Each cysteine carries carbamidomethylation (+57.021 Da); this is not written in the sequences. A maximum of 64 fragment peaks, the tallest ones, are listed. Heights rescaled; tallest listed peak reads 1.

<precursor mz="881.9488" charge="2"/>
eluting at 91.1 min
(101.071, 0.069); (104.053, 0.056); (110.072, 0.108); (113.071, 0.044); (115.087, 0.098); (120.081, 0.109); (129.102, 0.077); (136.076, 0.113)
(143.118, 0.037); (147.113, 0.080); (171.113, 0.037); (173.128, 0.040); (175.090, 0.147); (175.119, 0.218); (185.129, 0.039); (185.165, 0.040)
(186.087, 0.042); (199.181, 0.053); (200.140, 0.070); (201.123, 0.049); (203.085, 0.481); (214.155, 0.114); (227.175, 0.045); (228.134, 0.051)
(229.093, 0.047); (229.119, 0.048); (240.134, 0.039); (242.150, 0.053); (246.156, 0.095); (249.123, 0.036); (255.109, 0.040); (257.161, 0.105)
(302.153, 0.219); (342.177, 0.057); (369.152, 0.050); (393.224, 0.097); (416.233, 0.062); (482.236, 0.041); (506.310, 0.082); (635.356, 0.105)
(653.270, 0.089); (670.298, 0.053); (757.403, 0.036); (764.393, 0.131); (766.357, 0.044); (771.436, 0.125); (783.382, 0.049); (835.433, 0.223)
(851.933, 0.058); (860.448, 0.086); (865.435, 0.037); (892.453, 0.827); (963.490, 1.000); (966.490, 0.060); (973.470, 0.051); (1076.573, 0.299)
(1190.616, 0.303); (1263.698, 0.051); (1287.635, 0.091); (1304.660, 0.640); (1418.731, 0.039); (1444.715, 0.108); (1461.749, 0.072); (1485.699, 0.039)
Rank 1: MAVR[+0.9840]NNLAGAEELFAR
Match confidence: 99%
Theoretical neutral mass: 1761.8832 Da
Cleavages seen: 14 of 15
Protein match: Clathrin heavy chain 1 (CLTC, Q00610)
Residues whose order the peaks leave open: M1-A2
Matched peaks: y(1) +R (175.119), y(2) +A (246.156), y(3) +F (393.224), y(4) +L (506.310), y(5) +E (635.356), y(6) +E (764.393), y(7) +A (835.433), y(8) +G (892.453), y(9) +A (963.490), y(10) +L (1076.573), y(11) +N (1190.616), y(12) +N (1304.660), y(13) +R[+0.9840] (1461.749), b(2) +MA (203.085), b(3) +V (302.153), y(12)-NH3 (1287.635), y(13)-NH3 (1444.715), b(6)-NH3 (670.298), b(7)-NH3 (783.382), a(2) (175.090), AV-CO internal (143.118), AV internal (171.113), LA internal (185.129), NL-CO internal (200.140), NL internal (228.134), NN internal (229.093), LAG internal (242.150), VR[+0.9840] internal (257.161), NNL internal (342.177), imm. M (104.053), imm. F (120.081)

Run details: This sample is of Homo sapiens origin. The sample: material: saliva; clinical group: healthy; fraction: 8. Protein cleavage by trypsin. The technique used to fragment the peptides was HCD.